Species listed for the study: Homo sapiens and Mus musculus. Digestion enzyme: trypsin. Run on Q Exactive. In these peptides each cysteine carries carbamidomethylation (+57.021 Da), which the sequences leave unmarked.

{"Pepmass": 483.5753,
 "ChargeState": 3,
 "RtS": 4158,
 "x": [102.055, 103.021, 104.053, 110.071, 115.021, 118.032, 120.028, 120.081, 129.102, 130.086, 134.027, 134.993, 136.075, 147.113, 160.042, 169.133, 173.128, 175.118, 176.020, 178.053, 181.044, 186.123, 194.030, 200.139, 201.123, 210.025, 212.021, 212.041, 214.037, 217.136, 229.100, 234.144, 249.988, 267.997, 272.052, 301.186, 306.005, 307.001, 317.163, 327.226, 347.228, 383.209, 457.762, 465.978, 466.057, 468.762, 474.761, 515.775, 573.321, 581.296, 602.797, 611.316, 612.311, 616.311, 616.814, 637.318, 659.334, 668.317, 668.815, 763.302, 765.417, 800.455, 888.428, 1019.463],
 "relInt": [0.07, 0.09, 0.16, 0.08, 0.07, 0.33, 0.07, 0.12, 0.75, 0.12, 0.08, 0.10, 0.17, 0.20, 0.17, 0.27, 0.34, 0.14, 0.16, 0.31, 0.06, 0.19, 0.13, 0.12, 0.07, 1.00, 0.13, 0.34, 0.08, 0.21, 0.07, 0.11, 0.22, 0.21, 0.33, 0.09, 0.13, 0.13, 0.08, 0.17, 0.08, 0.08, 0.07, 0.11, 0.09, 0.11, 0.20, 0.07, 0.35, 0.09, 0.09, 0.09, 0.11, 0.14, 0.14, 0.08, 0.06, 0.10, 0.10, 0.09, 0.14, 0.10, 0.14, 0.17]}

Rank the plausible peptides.
IMGKMEADPELSK
Reliability: 99%

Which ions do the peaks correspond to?
y1 at 147.113, y2 at 234.144, y3 at 347.228, y5 at 573.321, y8 at 888.428, y9 at 1019.463, y11^2 at 602.797, y12^2 at 668.317, y1-H2O at 129.102, y1-NH3 at 130.086, a2 at 217.136, E immonium at 102.055, M immonium at 104.053, y12^2 13C at 668.815

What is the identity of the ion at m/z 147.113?
The ion y1 gives the peak at m/z 147.113; it corresponds to the last residue (K), charge 1+.

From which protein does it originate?
U5 small nuclear ribonucleoprotein 200 kDa helicase (SNRNP200, O75643, Homo sapiens), residues 346 to 358.